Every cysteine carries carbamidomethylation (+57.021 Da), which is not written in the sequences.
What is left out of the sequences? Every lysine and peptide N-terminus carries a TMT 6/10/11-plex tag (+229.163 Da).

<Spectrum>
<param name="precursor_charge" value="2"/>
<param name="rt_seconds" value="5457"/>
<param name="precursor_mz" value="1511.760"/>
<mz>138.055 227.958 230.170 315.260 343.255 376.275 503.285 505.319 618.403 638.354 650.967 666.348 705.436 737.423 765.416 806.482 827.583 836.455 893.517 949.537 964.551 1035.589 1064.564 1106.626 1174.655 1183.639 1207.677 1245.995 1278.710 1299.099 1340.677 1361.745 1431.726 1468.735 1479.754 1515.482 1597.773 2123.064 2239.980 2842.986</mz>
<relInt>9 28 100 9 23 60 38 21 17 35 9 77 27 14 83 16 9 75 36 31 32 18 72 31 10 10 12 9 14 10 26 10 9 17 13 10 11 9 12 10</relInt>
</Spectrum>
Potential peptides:
- LCYVALDFEQEM[+15.9949]ATAAASTSLEK | 0.99
Mods: oxidation on M12
Molecular formula: C126[13C]8H214N28[15N]2O44S2
Calculated monoisotopic mass: 3021.5081 Da
Cleavages seen: 21 of 22
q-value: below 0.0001
Neutral mass: 3021.505 Da
Fragment matches: 230.170 [tag ion] | 315.260 [a1] | 343.255 [b1] | 376.275 [y1] | 503.285 [b2] | 505.319 [y2] | 618.403 [y3] | 638.354 [a3] | 666.348 [b3] | 705.436 [y4] | 737.423 [a4] | 765.416 [b4] | 806.482 [y5] | 836.455 [b5] | 893.517 [y6] | 949.537 [b6] | 964.551 [y7] | 1035.589 [y8] | 1064.564 [b7] | 1106.626 [y9] | 1207.677 [y10] | 1278.710 [y11] | 1340.677 [b9] | 1361.745 [y12-CH4SO] | 1468.735 [b10] | 1479.754 [p-CH4SO^2] | 1597.773 [b11] | 2123.064 [y18-CH4SO]

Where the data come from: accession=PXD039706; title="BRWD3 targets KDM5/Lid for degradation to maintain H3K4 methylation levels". The sample is from Drosophila melanogaster. The sample: material: embryos; time: 18-24 h after egg laying; extract: anti-HA immunoprecipitation; mixed conditions: BRWD3-HA IP and Oregon-R control IP, 3 replicates each. Digestion protease: trypsin. Instrument: Orbitrap Fusion (fragmentation by HCD).